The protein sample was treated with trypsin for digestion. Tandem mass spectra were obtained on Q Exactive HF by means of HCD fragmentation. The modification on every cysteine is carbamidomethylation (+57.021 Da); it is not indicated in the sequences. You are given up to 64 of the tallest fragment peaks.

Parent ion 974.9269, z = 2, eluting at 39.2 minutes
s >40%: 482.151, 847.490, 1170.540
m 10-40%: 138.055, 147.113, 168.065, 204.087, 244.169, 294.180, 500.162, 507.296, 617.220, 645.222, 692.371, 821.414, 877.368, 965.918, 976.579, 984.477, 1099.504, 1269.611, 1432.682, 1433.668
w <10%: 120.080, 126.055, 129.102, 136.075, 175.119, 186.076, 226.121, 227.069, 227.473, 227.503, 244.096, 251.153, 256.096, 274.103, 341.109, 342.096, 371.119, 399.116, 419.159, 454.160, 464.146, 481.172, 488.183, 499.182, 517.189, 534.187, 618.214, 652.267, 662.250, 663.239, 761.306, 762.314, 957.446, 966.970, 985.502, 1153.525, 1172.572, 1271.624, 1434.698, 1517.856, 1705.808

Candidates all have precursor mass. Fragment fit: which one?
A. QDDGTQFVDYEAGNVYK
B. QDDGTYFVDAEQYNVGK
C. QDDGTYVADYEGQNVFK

C, QDDGTYVADYEGQNVFK.

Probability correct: 99%
Fragment annotation: 1170.54 = y10, 1099.50 = y9, 1269.61 = y11, 692.37 = y6, 500.16 = b5-NH3, 1432.68 = y12, 984.48 = y8, 294.18 = y2, 821.41 = y7, 147.11 = y1, 965.92 = p-H2O²⁺, 507.30 = y4, 499.18 = b5-H2O, 227.07 = b2-NH3, 244.10 = b2, 341.11 = b3-H2O, 129.10 = y1-H2O, 136.08 = imm(Y), 120.08 = imm(F), 399.12 = b4-NH3, 342.10 = b3-NH3, 274.10 = internal DGT, 517.19 = b5, 761.31 = b7-H2O, 1153.53 = y10-NH3